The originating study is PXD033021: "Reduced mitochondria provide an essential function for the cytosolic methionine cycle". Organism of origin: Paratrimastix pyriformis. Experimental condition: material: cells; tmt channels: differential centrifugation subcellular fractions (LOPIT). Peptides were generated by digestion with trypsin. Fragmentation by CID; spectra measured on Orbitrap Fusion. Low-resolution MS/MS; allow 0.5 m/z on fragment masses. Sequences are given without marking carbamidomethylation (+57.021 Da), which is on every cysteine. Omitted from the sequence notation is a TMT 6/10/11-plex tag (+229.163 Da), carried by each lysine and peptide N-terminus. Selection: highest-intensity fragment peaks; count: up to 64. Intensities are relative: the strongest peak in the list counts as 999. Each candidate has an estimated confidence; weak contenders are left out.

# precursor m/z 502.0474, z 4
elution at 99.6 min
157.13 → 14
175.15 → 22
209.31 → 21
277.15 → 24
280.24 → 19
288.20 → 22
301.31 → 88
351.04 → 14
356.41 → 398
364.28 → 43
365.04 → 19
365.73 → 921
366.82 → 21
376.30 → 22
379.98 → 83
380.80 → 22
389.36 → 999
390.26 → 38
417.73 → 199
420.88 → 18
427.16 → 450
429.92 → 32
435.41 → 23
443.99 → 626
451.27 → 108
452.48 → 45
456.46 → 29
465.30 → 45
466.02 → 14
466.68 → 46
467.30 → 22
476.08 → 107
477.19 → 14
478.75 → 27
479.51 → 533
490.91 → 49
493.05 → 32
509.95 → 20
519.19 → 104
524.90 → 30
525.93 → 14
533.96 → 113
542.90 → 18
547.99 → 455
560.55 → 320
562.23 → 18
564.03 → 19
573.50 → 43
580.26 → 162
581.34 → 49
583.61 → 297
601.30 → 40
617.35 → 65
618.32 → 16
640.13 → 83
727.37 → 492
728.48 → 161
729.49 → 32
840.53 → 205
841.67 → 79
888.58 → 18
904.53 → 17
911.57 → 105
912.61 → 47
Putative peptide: KGIEAHALFEYLR
Estimated probability: 0.99
Competing matches: -
PTMs: only the fixed ones
Precursor mass error: +2.1 ppm
Protein: E3 ubiquitin-protein ligase HERC2 (PAPYR_6903, A0ABQ8UH86)
Protein positions: 512-524
Species: Paratrimastix pyriformis
Observed mass: 2004.160 Da
Order taken from the database: K1-E4
Ions assigned: 389.36: b(7)+++ | 365.73: b(6)+++ | 443.99: b(4)++ | 479.51: b(5)++ | 727.37: y(5)+ | 547.99: b(6)++ | 427.16: b(8)+++ | 560.55: y(9)++ | 583.61: b(7)++ | 840.53: y(6)+ | 580.26: y(4)+ | 728.48: y(5)+ isotope | 451.27: y(3)+ | 476.08: b(9)+++ | 911.57: y(7)+ | 519.19: b(10)+++ | 640.13: b(8)++ | 841.67: y(6)+ isotope | 581.34: y(4)+ isotope | 912.61: y(7)+ isotope | 364.28: y(5)++ | 524.90: y(8)++ | 456.46: y(7)++ | 288.20: y(2)+ | 175.15: y(1)+